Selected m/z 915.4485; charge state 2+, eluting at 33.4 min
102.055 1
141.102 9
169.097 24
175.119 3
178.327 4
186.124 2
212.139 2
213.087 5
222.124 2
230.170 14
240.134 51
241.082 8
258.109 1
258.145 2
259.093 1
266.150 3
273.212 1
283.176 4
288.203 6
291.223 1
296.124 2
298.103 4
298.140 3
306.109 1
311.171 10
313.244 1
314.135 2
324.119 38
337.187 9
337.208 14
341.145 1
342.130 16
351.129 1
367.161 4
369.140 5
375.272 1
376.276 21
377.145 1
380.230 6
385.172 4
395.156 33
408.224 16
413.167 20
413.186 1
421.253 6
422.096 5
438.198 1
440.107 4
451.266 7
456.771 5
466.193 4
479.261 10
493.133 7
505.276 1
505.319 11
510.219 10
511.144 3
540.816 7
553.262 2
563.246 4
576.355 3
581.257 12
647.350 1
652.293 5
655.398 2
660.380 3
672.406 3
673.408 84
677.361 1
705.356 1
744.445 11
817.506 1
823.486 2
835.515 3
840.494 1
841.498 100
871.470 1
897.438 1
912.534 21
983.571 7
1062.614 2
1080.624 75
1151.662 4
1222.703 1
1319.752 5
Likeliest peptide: (+42.01)-SET(+79.97)APAAPAAPAPAEK(+229.16) (prob. 60%); or (+42.01)-S(+79.97)ETAPAAPAAPAPAEK(+229.16) (prob. 40%)
Protein match: Histone H1.4 (H1-4, P43274)
Position in protein: 2-17
Protein's organism: Mus musculus
Observed mass: 1828.882 Da
Peak identities, taking the likeliest candidate: y_6 at 841.498; y_4 at 673.408; y_9 at 1080.624; internal APA at 240.134; internal AP at 169.097; y_7 at 912.534; y_1 at 376.276; b_4-H3PO4 at 413.167; b_3-H3PO4 at 342.130; internal PAAPA at 408.224; whole tag at 230.170; b_6-H3PO4 at 581.257; y_2 at 505.319; y_5 at 744.445; internal PAAPAA at 479.261; internal APAA at 311.171; b_5-H3PO4 at 510.219; internal PAAP at 337.187; internal AP-CO at 141.102; b_2-H2O at 241.082; y_8 at 983.571; b_4-H2O at 493.133; y_9^2 at 540.816; b_3-H2O at 422.096; b_7-H3PO4 at 652.293; y_12 at 1319.752; y_10 at 1151.662; b_3 at 440.107; internal PAP at 266.150; y_12^2 at 660.380; y_3 at 576.355; internal PAE at 298.140; b_4 at 511.144; y_6-H2O at 823.486; y_9-H2O at 1062.614; y_4-H2O at 655.398; internal PAAPAP at 505.276; a_1 at 102.055; b_2 at 259.093; y_11 at 1222.703

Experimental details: The sample under study is from Mus musculus. Tissue proteins extracted, trypsin digested, TMT 10-plex labeled and pooled; acetyl-lysine immunoaffinity enrichment, then TiO2 phosphopeptide enrichment of flow-through; 2D nanoLC-MS/MS on Dionex UltiMate 3000 with Orbitrap Fusion Lumos, MS2 quantification. Sample details: strain: C57BL/6J; material: quadriceps muscle; extract: TiO2 phosphopeptide enrichment (acetyl-lysine flow-through); sex: male; mixed groups: young, aged, aged + Corylin, pooled reference. Digestion of the proteins employed trypsin. Instrument of acquisition: Orbitrap Fusion Lumos.